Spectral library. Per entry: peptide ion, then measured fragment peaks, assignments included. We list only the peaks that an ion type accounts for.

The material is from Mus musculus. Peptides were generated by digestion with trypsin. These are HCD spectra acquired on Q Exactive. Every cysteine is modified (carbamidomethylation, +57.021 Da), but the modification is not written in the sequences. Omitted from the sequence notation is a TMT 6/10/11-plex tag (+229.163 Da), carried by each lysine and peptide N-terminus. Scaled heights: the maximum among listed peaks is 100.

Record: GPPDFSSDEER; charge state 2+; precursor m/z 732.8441
[102.06, 9] Imm-E
[112.09, 8] Imm-R-NH3
[120.08, 13] Imm-F
[158.09, 15] y1-NH3
[175.12, 73] y1
[230.17, 100] tag ion
[259.20, 20] a1
[287.13, 9] y2-NH3
[287.19, 44] b1
[304.16, 41] y2
[310.14, 8] int. PPD
[384.24, 8] b2
[415.19, 7] y3-H2O
[433.20, 43] y3
[596.32, 51] b4
[635.26, 6] y5
[723.84, 7] parent-H2O++
[743.39, 12] b5
[830.42, 7] b6
[869.36, 40] y7
[1032.48, 25] b8
[1081.44, 12] y9
[1133.53, 7] a9
[1161.52, 8] b9
[1178.49, 11] y10
Confidence: secure

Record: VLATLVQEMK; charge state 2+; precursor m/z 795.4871
[101.07, 4] Imm-Q
[102.06, 5] Imm-E
[104.05, 2] Imm-M
[230.17, 100] tag ion
[268.16, 3] int. LAT-H2O
[286.18, 2] int. LAT
[301.24, 24] a1
[329.24, 34] b1
[376.27, 32] y1
[414.33, 3] a2
[442.32, 20] b2
[507.32, 14] y2
[513.36, 13] b3
[596.40, 3] b4-H2O
[614.41, 13] b4
[636.36, 6] y3
[699.50, 2] a5
[709.48, 4] b5-H2O
[727.49, 9] b5
[747.39, 3] y4-NH3
[764.42, 9] y4
[786.98, 2] parent-NH3++
[826.56, 6] b6
[863.48, 6] y5
[954.62, 2] b7
[976.57, 2] y6
[1077.61, 3] y7
[1083.66, 2] b8
[1148.65, 3] y8
Confidence: secure

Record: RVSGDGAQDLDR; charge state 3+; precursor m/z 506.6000
[101.07, 9] Imm-Q
[112.09, 9] Imm-R-NH3
[157.11, 5] y1-H2O
[158.09, 16] y1-NH3
[175.12, 100] y1
[193.64, 4] b1++
[230.17, 20] tag ion
[273.12, 6] y2-NH3
[372.71, 36] b5++
[401.22, 8] b6++
[403.23, 19] y3
[436.74, 5] b7++
[468.31, 5] b2-NH3
[500.77, 5] b8++
[518.26, 10] y4
[558.29, 24] b9++
[629.29, 6] y5-NH3
[646.31, 5] y5
[727.39, 8] b5-NH3
[774.37, 15] y7
[784.41, 9] b6-NH3
Confidence: secure

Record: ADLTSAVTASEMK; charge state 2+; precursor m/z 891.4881
[230.17, 100] tag ion
[273.21, 14] a1
[301.21, 13] b1
[376.27, 44] y1
[416.23, 61] b2
[501.32, 4] a3
[507.32, 22] y2
[529.32, 17] b3
[602.37, 4] a4
[630.36, 15] b4
[636.36, 8] y3
[689.40, 3] a5
[699.39, 5] b5-H2O
[717.40, 16] b5
[723.39, 16] y4
[760.44, 6] a6
[770.42, 9] b6-H2O
[788.43, 24] b6
[794.43, 14] y5
[882.48, 9] parent-H2O++
[887.50, 20] b7
[895.47, 20] y6
[970.54, 5] b8-H2O
[988.55, 7] b8
[994.54, 10] y7
[1041.57, 5] b9-H2O
[1059.59, 5] b9
[1065.58, 7] y8
[1146.62, 3] b10
[1152.61, 10] y9
[1253.66, 10] y10
[1257.65, 4] b11-H2O
[1275.66, 5] b11
[1366.74, 9] y11
[1406.70, 3] b12
[1481.76, 5] y12
Confidence: secure

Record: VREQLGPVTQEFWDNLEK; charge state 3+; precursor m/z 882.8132
[101.07, 11] Imm-Q
[102.06, 5] Imm-E
[120.08, 28] Imm-F
[155.08, 5] int. GP
[159.09, 55] Imm-W
[169.13, 31] int. PV-CO
[197.13, 21] int. PV
[201.12, 6] int. VT
[230.08, 9] int. DN
[230.11, 18] int. TQ
[230.17, 100] tag ion
[254.15, 5] int. GPV
[258.11, 8] int. EQ
[280.16, 8] int. PVT-H2O
[298.17, 13] int. PVT
[329.24, 5] b1
[359.15, 8] int. TQE
[371.72, 6] b4++
[376.27, 81] y1
[456.78, 14] b6++
[487.31, 6] y2-H2O
[505.31, 36] y2
[554.84, 25] b8++
[596.35, 13] b9-H2O++
[605.36, 20] b9++
[618.40, 30] y3
[660.38, 12] b10-H2O++
[669.39, 37] b10++
[715.42, 6] y4-NH3
[725.41, 12] b4-NH3
[732.44, 57] y4
[733.91, 73] b11++
[742.44, 7] b4
[807.44, 15] b12++
[827.53, 8] a5
[830.44, 7] y5-NH3
[838.50, 6] b5-NH3
[847.47, 66] y5
[855.52, 6] b5
[895.52, 12] b6-NH3
[912.54, 13] b6
[957.99, 5] b14++
[958.50, 8] b14++ isotope
[1033.55, 25] y6
[1080.67, 20] a8
[1108.66, 11] b8
[1180.62, 9] y7
[1209.72, 7] b9
[1438.82, 8] a11
[1466.81, 12] b11
Confidence: secure

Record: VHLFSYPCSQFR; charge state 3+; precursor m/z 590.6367
[101.07, 3] Imm-Q
[110.07, 16] Imm-H
[112.09, 2] Imm-R-NH3
[120.08, 50] Imm-F
[133.04, 2] Imm-C(cam)
[136.08, 43] Imm-Y
[158.09, 6] y1-NH3
[175.12, 15] y1
[207.11, 2] int. FS-CO
[216.10, 3] int. SQ
[217.10, 2] int. FS-H2O
[223.15, 1] int. HL-CO
[230.10, 8] int. PC-CO
[230.17, 22] tag ion
[233.16, 3] int. LF-CO
[233.65, 22] b2++
[235.11, 4] int. FS
[248.07, 1] int. CS
[251.15, 3] int. HL
[258.09, 11] int. PC
[261.16, 1] int. LF
[290.19, 16] b3++
[301.24, 10] a1
[305.16, 5] y2-NH3
[322.19, 3] y2
[327.11, 1] int. PCS-H2O
[329.24, 30] b1
[330.18, 2] int. LFS-H2O
[345.12, 4] int. PCS
[348.19, 2] int. LFS
[358.12, 2] int. CSQ-H2O
[363.73, 5] b4++
[376.13, 3] int. CSQ
[397.68, 10] y6++
[398.24, 21] b5-H2O++
[407.24, 6] b5++
[433.22, 1] y3-NH3
[438.30, 10] a2
[450.24, 2] y3
[466.30, 100] b2
[473.18, 5] int. PCSQ
[520.25, 2] y4-NH3
[537.28, 13] y4
[551.39, 5] a3
[579.38, 26] b3
[620.25, 2] int. PCSQF
[680.28, 2] y5-NH3
[697.31, 23] y5
[698.45, 2] a4
[726.45, 6] b4
[776.35, 1] y6-H2O
[777.33, 6] y6-NH3
[785.49, 2] a5
[794.36, 56] y6
[795.47, 8] b5-H2O
[813.48, 4] b5
[957.42, 5] y7
[1044.45, 12] y8
[1191.52, 4] y9
Confidence: secure